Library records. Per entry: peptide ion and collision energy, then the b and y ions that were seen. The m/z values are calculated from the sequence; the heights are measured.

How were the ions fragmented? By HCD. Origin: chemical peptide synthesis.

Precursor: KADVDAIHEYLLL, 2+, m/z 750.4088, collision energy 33
132.102	2	y1
200.139	3	b2
245.186	9	y2
315.166	5	b3
414.235	2	b4
425.725	31	b8^2
490.246	100	b9^2
529.262	3	b5
571.777	67	b10^2
600.299	3	b6
628.320	24	b11^2
684.862	4	b12^2
713.383	12	b7
787.435	2	y6
850.442	6	b8
979.484	5	b9
1142.548	4	b10
1255.632	3	b11

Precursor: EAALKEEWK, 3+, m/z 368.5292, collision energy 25
147.113	12	y1
201.087	1	b2
333.192	27	y2
360.190	63	y5^2
416.732	69	y6^2
452.250	100	y7^2
462.235	6	y3
487.769	17	y8^2
591.277	30	y4
642.346	1	b6
719.372	24	y5
832.456	3	y6

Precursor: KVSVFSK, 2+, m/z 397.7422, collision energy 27
147.113	25	y1
228.171	6	b2
234.145	27	y2
381.213	29	y3
414.271	3	b4
480.282	5	y4
561.340	6	b5
567.314	100	y5
648.372	7	b6
666.382	80	y6

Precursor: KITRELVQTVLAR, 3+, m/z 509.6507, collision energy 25
175.119	5	y1
242.186	5	b2
246.156	8	y2
280.182	5	y5^2
344.211	10	y6^2
359.240	31	y3
371.235	13	b6^2
393.745	3	y7^2
420.769	46	b7^2
458.309	23	y4
484.798	46	b8^2
535.322	21	b9^2
559.356	59	y5
584.856	13	b10^2
641.398	3	b11^2
643.383	79	y11^2
687.415	38	y6
699.925	100	y12^2
741.462	5	b6
786.483	3	y7
840.530	13	b7

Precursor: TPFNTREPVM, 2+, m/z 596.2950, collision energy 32
150.058	23	y1
199.108	25	b2
249.127	4	y2
346.176	20	b3
423.711	14	y7^2
460.219	5	b4
472.235	32	b8^2
521.769	15	b9^2
545.771	52	y9^2
631.323	10	y5
717.368	4	b6
732.371	30	y6
846.414	100	y7
993.482	94	y8
1042.532	7	b9
1090.535	14	y9

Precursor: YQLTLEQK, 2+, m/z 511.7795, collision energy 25
147.113	2	y1
275.171	6	y2
292.129	59	b2
404.214	4	y3
405.213	8	b3
430.248	4	y7^2
506.261	2	b4
517.298	6	y4
618.346	29	y5
619.345	4	b5
731.430	100	y6
859.488	8	y7

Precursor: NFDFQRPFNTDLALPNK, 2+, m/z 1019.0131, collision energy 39
147.113	14	y1
261.156	66	y2
262.119	27	b2
358.208	100	y3
377.146	20	b3
471.293	10	y4
524.214	5	b4
542.330	1	y5
652.273	3	b5
655.414	2	y6
691.810	3	b11^2
748.352	1	b12^2
808.374	19	b6
905.426	3	b7
1052.495	3	b8
1166.538	4	b9
1267.585	2	b10
1382.612	52	b11
1495.696	6	b12
1566.734	13	b13
1679.818	4	b14